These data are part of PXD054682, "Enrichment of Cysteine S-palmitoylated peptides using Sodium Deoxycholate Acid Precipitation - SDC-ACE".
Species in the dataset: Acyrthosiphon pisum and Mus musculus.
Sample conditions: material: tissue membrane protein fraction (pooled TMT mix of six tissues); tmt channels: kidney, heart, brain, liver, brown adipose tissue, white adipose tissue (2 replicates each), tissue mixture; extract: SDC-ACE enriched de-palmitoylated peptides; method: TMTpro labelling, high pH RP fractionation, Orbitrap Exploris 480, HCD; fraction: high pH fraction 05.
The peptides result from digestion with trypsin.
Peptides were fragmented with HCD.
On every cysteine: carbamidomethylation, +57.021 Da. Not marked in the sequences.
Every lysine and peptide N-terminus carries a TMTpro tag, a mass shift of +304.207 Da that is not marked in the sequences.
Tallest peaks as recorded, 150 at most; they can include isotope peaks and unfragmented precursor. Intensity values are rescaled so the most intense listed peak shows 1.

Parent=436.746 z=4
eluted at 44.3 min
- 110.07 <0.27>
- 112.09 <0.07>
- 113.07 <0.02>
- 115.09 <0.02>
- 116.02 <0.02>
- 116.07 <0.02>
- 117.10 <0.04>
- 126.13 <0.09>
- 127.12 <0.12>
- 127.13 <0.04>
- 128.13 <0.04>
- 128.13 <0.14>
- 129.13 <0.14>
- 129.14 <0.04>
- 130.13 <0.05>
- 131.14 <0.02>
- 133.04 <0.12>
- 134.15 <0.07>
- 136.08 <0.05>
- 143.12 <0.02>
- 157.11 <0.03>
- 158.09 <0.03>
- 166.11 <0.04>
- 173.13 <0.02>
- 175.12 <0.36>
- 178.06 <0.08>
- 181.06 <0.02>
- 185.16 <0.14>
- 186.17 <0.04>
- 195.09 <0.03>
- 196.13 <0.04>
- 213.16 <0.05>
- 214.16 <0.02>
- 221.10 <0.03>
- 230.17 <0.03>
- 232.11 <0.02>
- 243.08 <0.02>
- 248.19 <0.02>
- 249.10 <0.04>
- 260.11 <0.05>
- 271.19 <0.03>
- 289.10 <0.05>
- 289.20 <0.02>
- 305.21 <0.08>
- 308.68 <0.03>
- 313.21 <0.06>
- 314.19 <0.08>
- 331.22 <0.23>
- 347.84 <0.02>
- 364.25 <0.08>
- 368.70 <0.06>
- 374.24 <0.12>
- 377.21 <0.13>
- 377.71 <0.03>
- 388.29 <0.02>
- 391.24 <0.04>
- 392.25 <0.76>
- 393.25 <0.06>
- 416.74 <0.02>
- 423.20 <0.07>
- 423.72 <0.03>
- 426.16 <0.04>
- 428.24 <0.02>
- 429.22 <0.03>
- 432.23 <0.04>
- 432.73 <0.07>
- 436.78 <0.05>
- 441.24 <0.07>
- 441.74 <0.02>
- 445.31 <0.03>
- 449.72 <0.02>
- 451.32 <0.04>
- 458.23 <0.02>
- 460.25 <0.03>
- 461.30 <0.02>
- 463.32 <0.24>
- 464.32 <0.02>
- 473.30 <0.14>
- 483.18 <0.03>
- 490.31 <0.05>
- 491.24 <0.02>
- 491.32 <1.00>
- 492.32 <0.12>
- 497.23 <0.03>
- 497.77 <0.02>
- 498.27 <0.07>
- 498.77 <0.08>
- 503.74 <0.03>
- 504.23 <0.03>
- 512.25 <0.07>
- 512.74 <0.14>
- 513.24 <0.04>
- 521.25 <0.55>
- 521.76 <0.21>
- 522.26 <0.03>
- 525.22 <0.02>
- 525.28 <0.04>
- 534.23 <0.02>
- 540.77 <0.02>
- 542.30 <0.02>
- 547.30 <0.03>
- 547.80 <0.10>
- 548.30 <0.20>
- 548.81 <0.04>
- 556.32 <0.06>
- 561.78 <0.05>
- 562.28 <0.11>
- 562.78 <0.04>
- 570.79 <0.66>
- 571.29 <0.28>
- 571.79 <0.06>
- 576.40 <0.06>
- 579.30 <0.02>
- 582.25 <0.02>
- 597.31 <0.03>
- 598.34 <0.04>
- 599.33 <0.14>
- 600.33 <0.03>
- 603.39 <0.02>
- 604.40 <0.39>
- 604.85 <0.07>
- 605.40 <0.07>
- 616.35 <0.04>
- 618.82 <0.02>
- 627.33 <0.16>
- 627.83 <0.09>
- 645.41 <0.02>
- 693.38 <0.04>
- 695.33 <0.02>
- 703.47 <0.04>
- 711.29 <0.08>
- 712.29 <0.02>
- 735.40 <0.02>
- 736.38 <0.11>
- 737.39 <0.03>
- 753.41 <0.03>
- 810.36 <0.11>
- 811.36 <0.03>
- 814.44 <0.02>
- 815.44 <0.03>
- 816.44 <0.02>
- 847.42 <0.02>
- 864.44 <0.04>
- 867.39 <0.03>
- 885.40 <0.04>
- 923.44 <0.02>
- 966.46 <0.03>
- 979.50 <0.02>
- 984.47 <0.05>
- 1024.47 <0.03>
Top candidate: SVIVCQHGIDRR
Confidence in the match: confident, 99%
Alternative assignments: none close
PTMs: only the fixed ones | Monoisotopic mass: 1742.9535 Da | Explained intensity: 78% | Cleavages seen: 9 of 11 | Source protein: Bridge-like lipid transfer protein family member 1 (Bltp1, A2AAE1) | Taxon: Mus musculus | Measured neutral mass: 1742.955 Da | Residues the ladder does not order: G8-D10
Assigned peaks:
b2 491.32
b1 392.25
y9++ 570.79
y8++ 521.25
b3 604.40
y1 175.12
y9++ isotope 571.29
immonium H 110.07
a2 463.32
y2 331.22
y8++ isotope 521.76
y10++ 627.33
tag reporter 129.13
tag reporter 128.13
b2-H2O 473.30
y5-NH3 599.33
VI-CO internal 185.16
y8-NH3++ 512.74
y6++ 377.21
b2 isotope 492.32
tag reporter 127.12
immonium C(cam) 133.04
y9-NH3++ 562.28
y6-NH3 736.38
tag reporter 126.13
y10++ isotope 627.83
a1 364.25
intact tag 305.21
y2-NH3 314.19
y7-NH3++ 432.73
y7++ 441.24
HGID internal 423.20
immonium R-NH3 112.09
y8-H2O++ 512.25
b3 isotope 605.40
tag reporter 134.15
y6-NH3++ 368.70
y2-H2O 313.21
b1 isotope 393.25
a3 576.40
y9++ 2nd isotope 571.79
tag reporter 130.13
VI internal 213.16
y9-H2O++ 561.78
VC internal 260.11
CQ internal 289.10
y8-NH3++ isotope 513.24
CQH internal 426.16
b4 703.47
y9-NH3++ isotope 562.78
tag reporter 127.13
y7-H2O++ 432.23
tag reporter 129.14
y5 616.35
tag reporter 128.13
y2++ 166.11
y7-NH3 864.44
VI-CO internal isotope 186.17
y5-H2O 598.34
y8++ 2nd isotope 522.26
y1-H2O 157.11
y5++ 308.68
y1-NH3 158.09
y3-NH3 429.22
y6-NH3 isotope 737.39
y6++ isotope 377.71
y5-NH3 isotope 600.33
CQHG internal 483.18
y6 753.41
HG internal 195.09
y8-NH3 1024.47
a2 isotope 464.32
y7++ isotope 441.74
tag reporter 131.14
VCQH internal 525.22
y10-NH3++ 618.82
y6-H2O 735.40
VC-CO internal 232.11
y8+++ 347.84
VI internal isotope 214.16
y4-NH3 542.30
y3-H2O 428.24